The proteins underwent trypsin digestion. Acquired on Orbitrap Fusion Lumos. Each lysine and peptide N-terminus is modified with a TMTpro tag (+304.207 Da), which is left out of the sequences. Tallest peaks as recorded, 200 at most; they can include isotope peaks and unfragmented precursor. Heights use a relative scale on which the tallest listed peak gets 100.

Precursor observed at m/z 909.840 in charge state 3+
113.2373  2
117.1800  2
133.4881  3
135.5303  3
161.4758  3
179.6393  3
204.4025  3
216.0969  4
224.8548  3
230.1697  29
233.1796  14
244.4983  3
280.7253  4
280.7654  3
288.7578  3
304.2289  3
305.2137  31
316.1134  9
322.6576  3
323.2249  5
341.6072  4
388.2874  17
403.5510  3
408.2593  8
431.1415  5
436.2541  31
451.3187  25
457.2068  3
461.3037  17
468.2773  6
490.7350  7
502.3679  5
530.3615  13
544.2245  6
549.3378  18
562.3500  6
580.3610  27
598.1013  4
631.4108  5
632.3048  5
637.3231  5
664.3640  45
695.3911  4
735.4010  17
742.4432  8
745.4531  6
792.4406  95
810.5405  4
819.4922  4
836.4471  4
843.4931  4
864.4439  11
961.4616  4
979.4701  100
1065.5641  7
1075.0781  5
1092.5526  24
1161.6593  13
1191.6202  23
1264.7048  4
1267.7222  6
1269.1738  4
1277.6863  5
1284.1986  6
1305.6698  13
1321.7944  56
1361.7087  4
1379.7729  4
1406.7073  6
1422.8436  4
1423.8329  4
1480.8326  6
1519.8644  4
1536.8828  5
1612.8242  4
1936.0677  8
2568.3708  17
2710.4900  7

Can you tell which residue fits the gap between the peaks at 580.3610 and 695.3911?
With a residue mass of 115.0269, aspartate (D) matches the gap of 115.0301.

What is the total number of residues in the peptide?
16 amino acid residues.

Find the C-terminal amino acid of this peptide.
Lysine (K)

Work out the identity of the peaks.
451.32: y1 +K; 580.36: y2 +E; 695.39: y3 +D; 792.44: y4 +P; 1321.79: y6 +PK; 1422.84: y7 +T; 1536.88: y8 +N; 436.25: b1 +M; 549.34: b2 +L; 664.36: b3 +D; 735.40: b4 +A; 864.44: b5 +E; 979.47: b6 +D; 1092.55: b7 +I; 1191.62: b8 +V; 1305.67: b9 +N; 1406.71: b10 +T; 1936.07: b12 +PK; 562.35: y2-H2O; 1519.86: y8-NH3; 961.46: b6-H2O; 1065.56: b14-H2O++; 408.26: a1; 836.45: a5; 216.10: int(NT); 316.11: int(DAE); 431.14: int(DAED); 502.37: int(PK-CO); 530.36: int(PK); 631.41: int(TPK); 742.44: int(PKPD); 745.45: int(NTPK); 305.21: whole tag

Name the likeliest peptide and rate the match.
MLDAEDIVNTPKPDEK
Conf.: confident, 99%

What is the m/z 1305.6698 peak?
At m/z 1305.6698: b9, corresponding to the first 9 residues (MLDAEDIVN), charge 1+.